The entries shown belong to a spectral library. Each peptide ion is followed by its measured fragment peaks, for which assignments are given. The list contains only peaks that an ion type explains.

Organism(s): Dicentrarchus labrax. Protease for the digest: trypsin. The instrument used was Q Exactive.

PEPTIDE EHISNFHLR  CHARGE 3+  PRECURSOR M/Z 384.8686
<pre>
84.045 (rel. int. 18) (Imm-E-H2O)
86.097 (rel. int. 100) (Imm-L/I)
102.056 (rel. int. 12) (a1)
110.072 (rel. int. 64) (Imm-H)
120.081 (rel. int. 45) (Imm-F)
173.129 (rel. int. 4) (int IS-CO)
175.119 (rel. int. 21) (y1)
201.123 (rel. int. 3) (int IS)
202.082 (rel. int. 3) (int SN)
213.135 (rel. int. 6) (y3²⁺)
223.156 (rel. int. 7) (int HI-CO)
239.114 (rel. int. 4) (a2)
249.098 (rel. int. 33) (b2-H2O)
251.150 (rel. int. 5) (int HI)
267.109 (rel. int. 11) (b2)
286.668 (rel. int. 3) (y4²⁺)
288.203 (rel. int. 27) (y2)
341.853 (rel. int. 3) (y8³⁺)
362.181 (rel. int. 4) (b3-H2O)
380.193 (rel. int. 4) (b3)
408.235 (rel. int. 3) (y3-NH3)
425.262 (rel. int. 22) (y3)
449.215 (rel. int. 14) (b4-H2O)
563.260 (rel. int. 3) (b5-H2O)
572.330 (rel. int. 9) (y4)
686.373 (rel. int. 5) (y5)
773.404 (rel. int. 10) (y6)
</pre>
Conf.: 99%

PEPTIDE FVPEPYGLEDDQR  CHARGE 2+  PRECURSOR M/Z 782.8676
<pre>
120.081 (rel. int. 56) (Imm-F)
136.076 (rel. int. 18) (Imm-Y)
175.119 (rel. int. 16) (y1)
199.108 (rel. int. 69) (int PE-CO)
219.149 (rel. int. 43) (a2)
227.103 (rel. int. 78) (int PE)
233.128 (rel. int. 34) (int PY-CO)
247.144 (rel. int. 11) (b2)
261.123 (rel. int. 19) (int PY)
286.150 (rel. int. 4) (y2-NH3)
300.155 (rel. int. 5) (int GLE)
303.177 (rel. int. 81) (y2)
318.145 (rel. int. 10) (int PYG)
324.154 (rel. int. 4) (int PEP)
418.204 (rel. int. 13) (y3)
431.228 (rel. int. 7) (int PYGL)
533.232 (rel. int. 11) (y4)
546.752 (rel. int. 55) (y9²⁺)
659.798 (rel. int. 10) (y11²⁺)
662.272 (rel. int. 20) (y5)
775.355 (rel. int. 9) (y6)
832.378 (rel. int. 51) (y7)
995.445 (rel. int. 28) (y8)
1092.496 (rel. int. 100) (y9)
1203.524 (rel. int. 5) (y10-H2O)
1318.590 (rel. int. 29) (y11)
</pre>
Conf.: 99%